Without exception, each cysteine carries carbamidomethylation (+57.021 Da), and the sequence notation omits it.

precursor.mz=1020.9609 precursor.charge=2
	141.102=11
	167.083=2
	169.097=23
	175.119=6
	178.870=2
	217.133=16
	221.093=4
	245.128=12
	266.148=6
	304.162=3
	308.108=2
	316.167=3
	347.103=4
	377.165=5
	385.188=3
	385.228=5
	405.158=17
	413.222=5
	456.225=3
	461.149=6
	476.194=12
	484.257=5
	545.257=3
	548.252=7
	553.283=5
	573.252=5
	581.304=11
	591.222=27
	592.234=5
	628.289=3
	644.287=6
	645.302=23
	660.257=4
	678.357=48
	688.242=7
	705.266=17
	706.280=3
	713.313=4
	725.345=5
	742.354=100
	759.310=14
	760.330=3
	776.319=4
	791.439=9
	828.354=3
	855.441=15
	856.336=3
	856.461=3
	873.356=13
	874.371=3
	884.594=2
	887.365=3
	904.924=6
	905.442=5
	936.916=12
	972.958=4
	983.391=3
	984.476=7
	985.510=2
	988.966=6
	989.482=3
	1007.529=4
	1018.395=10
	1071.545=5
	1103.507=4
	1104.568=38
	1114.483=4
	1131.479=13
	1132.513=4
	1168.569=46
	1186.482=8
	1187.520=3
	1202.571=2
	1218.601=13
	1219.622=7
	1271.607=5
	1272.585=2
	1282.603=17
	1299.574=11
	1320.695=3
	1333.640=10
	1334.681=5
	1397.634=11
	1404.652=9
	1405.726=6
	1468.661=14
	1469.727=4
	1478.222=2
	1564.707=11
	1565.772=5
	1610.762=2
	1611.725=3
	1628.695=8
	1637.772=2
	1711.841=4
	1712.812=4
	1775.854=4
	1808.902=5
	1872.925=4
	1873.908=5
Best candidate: PAPFCADNPSELPPPM(ox)ER
Match confidence: 0.99
Formula: C88H133N23O29S2 | Mass error: -0.4 ppm | Share of listed intensity explained: 71% | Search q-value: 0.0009 | Source protein: Segment polarity protein dishevelled homolog DVL-3 (DVL3, Q92997) | Position in protein: 88-105 | Species: Homo sapiens | Precursor neutral mass: 2039.907 Da | Termini: one end was not made by the enzyme | Order not fixed by the main ion series: P1-A2, P9-S10, P15-M16
Peak labels: 175.119 y1 +R; 304.162 y2 +E; 548.252 y4 +PM(ox); 645.302 y5 +P; 742.354 y6 +P; 855.441 y7 +L; 984.476 y8 +E; 1168.569 y10 +PS; 1282.603 y11 +N; 1397.634 y12 +D; 1468.661 y13 +A; 1628.695 y14 +C; 936.916 y16 2+ +PF; 169.097 b2 +PA; 266.148 b3 +P; 413.222 b4 +F; 573.252 b5 +C; 644.287 b6 +A; 759.310 b7 +D; 873.356 b8 +N; 1186.482 b11 +PSE; 1299.574 b12 +L; 581.304 y5-CH4SO; 678.357 y6-CH4SO; 791.439 y7-CH4SO; 1104.568 y10-CH4SO; 1333.640 y12-CH4SO; 1564.707 y14-CH4SO; 856.336 b8-NH3; 141.102 a2; 545.257 a5; 988.966 parent-CH4SO 2+; 217.133 PF-CO internal; 245.128 PF internal; 308.108 FC internal; 316.167 APF internal; 347.103 CAD internal; 405.158 PFC internal; 476.194 APFC internal; 591.222 PFCAD internal; 705.266 PFCADN internal

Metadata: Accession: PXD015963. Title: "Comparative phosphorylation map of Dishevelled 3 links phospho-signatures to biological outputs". Organism of origin: Homo sapiens. Experimental condition: strain: HEK293T; material: cells, anti-FLAG immunoprecipitate (DVL3 gel band); genotype: FLAG-DVL3 overexpression; treatment: CK2α co-expression; extract: unenriched digest. Protease for the digest: trypsin. Precursors were fragmented using HCD; instrument: LTQ Orbitrap Elite.